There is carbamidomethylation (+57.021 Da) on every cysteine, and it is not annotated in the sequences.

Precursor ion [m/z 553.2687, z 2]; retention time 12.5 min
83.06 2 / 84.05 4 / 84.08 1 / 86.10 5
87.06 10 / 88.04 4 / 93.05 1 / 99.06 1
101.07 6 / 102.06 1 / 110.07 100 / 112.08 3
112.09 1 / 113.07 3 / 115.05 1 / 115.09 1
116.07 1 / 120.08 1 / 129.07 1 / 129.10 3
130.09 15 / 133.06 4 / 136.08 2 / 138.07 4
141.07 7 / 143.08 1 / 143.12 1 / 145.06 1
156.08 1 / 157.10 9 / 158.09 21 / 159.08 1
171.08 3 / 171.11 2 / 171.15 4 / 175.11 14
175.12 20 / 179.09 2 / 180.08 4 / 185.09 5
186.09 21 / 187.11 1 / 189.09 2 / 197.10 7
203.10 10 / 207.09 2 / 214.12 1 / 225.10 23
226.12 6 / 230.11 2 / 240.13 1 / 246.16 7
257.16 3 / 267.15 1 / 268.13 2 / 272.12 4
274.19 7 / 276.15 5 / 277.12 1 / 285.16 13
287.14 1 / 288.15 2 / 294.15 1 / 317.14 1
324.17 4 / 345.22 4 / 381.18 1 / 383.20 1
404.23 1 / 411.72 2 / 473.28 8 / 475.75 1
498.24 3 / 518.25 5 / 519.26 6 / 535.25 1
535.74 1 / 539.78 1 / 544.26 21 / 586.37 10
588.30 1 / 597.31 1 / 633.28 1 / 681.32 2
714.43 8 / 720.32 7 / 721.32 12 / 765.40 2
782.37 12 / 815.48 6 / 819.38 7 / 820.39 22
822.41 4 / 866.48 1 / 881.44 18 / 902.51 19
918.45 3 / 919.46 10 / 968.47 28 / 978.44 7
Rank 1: HSVTETFER (prob. 0.99)
Modifications: none; Intensity explained: 42%; Species: Myxococcus xanthus; Measured neutral mass: 1104.523 Da; Residues whose order the peaks leave open: E5-E8
Ion assignments: 84.05 -> E-H2O immonium, 102.06 -> E immonium, 110.07 -> H immonium, 112.09 -> R-NH3 immonium, 120.08 -> F immonium, 158.09 -> y1-NH3, 175.12 -> y1, 187.11 -> int(SV), 197.10 -> a2, 207.09 -> b2-H2O, 225.10 -> b2, 268.13 -> y4-NH3 2+, 277.12 -> int(FE), 287.14 -> y2-NH3, 324.17 -> b3, 535.25 -> y4-NH3, 544.26 -> prec-H2O 2+, 681.32 -> y5, 782.37 -> y6, 881.44 -> y7, 968.47 -> y8

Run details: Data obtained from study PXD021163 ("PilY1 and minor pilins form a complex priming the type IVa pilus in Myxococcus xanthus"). Sample organism: Myxococcus xanthus DK 1622. Conditions of this sample: strain: DK1622 derivative. Enzyme used for proteolysis: trypsin. MS/MS acquired on Q Exactive.